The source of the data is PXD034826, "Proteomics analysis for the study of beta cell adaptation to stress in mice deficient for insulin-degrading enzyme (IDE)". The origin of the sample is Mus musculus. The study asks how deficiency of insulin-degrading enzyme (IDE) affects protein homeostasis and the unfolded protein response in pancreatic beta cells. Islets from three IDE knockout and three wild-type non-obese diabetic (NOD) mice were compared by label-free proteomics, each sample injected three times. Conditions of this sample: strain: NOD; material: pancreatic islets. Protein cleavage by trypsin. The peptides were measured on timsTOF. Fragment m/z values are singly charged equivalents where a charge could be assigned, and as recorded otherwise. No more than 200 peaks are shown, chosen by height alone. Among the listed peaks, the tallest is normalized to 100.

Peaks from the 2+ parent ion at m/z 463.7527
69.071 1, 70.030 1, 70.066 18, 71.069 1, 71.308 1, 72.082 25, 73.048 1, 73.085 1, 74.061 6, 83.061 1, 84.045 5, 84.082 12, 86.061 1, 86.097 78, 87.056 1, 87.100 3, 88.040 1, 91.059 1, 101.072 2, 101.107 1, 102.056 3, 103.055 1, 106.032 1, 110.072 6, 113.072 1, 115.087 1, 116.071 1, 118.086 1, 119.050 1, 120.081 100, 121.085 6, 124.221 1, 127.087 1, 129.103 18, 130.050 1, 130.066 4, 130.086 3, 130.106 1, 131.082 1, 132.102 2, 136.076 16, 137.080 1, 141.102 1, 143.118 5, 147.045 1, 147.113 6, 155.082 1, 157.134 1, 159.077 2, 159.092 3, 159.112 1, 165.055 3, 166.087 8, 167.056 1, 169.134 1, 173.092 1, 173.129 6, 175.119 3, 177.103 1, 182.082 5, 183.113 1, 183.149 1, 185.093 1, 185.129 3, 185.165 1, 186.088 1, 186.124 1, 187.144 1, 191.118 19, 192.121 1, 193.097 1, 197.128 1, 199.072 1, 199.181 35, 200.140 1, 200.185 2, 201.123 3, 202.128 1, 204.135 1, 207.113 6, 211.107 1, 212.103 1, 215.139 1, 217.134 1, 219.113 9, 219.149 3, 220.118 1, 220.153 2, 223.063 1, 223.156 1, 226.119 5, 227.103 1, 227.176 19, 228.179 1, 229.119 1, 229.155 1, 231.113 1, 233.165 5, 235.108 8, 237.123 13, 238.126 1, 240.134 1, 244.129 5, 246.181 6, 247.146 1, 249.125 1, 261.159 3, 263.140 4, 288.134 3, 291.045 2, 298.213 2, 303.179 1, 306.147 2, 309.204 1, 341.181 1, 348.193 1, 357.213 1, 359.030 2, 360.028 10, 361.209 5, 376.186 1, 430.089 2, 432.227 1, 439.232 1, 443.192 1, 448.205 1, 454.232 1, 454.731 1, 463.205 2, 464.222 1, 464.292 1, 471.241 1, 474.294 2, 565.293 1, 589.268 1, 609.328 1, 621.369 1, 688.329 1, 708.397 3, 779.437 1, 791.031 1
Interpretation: FASFIDKV (possible)
Measured neutral mass: 925.491 Da
Matched peaks: [(118.086, "y1+"), (246.181, "y2+"), (361.209, "y3+"), (474.294, "y4+"), (621.369, "y5+"), (708.397, "y6+"), (779.437, "y7+"), (219.113, "b2+"), (306.147, "b3+"), (229.155, "y2-NH3+"), (288.134, "b3-H2O+"), (191.118, "a2+"), (131.082, "int. AS-CO"), (159.077, "int. AS"), (201.123, "int. ID-CO"), (207.113, "int. SF-CO"), (229.119, "int. ID"), (233.165, "int. FI-CO"), (235.108, "int. SF"), (244.129, "int. DK"), (261.159, "int. FI"), (348.193, "int. SFI"), (357.213, "int. IDK"), (376.186, "int. FID"), (72.082, "imm V"), (84.082, "imm K-NH3"), (86.097, "imm L/I"), (88.040, "imm D"), (101.107, "imm K"), (120.081, "imm F"), (73.085, "imm V iso1"), (87.100, "imm L/I iso1"), (121.085, "imm F iso1"), (192.121, "a2+ iso1"), (202.128, "int. ID-CO iso1"), (220.118, "b2+ iso1")]